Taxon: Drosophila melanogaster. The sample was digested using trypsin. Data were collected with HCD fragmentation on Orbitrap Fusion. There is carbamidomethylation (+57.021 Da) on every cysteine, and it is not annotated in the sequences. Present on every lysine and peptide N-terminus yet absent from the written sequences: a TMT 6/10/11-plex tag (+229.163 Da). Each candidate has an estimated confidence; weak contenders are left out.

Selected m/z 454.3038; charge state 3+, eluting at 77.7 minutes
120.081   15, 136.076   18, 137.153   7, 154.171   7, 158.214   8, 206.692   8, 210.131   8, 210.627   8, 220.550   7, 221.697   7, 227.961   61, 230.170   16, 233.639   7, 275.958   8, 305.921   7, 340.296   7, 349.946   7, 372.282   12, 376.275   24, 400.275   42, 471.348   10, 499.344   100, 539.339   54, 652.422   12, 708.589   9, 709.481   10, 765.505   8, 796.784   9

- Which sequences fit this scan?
  GLVPLIYK (prob. 0.99)

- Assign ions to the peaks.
  136.076 Y immonium, 230.170 whole tag, 372.282 a2, 376.275 y1, 400.275 b2, 471.348 a3, 499.344 b3, 539.339 y2, 652.422 y3, 709.481 b5, 765.505 y4

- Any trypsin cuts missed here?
  No missed sites.

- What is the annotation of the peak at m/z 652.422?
  Ion: y3. m/z: 652.422. Corresponds to the last 3 residues (IYK), charge 1+.